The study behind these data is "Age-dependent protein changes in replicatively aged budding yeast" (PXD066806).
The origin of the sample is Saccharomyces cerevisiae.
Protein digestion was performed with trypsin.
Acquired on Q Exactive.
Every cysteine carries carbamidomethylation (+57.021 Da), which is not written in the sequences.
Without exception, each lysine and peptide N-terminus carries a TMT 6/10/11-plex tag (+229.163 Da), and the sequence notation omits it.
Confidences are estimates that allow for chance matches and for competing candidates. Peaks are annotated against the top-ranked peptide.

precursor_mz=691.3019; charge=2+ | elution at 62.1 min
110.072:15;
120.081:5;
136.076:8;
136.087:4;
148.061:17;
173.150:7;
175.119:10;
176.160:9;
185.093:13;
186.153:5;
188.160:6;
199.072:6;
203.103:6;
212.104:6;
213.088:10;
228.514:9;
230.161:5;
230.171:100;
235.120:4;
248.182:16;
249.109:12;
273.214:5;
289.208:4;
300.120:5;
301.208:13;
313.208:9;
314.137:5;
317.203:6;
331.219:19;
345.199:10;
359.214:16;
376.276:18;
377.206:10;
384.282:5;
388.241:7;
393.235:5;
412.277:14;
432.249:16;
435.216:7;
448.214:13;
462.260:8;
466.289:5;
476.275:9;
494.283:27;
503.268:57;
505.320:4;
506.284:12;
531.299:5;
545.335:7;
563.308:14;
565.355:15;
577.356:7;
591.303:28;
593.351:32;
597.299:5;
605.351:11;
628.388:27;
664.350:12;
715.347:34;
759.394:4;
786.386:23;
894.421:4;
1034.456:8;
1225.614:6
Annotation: 148.06 -> y_1; 249.11 -> y_2; 317.20 -> b_1; 388.24 -> b_2; 503.27 -> b_3; 715.35 -> b_5; 786.39 -> b_6; 289.21 -> a_1; 230.17 -> tag ion
Peptide candidates:
  SADPDAMDTTE, probability 0.99
Modifications: only the fixed ones
Calculated monoisotopic mass: 1380.5918 Da
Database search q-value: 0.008
Protein: RuvB-like protein 2 (RVB2, Q12464)
Location: 461-471
Organism: Saccharomyces cerevisiae
Residues the ladder does not order: P4-D5, M7-T9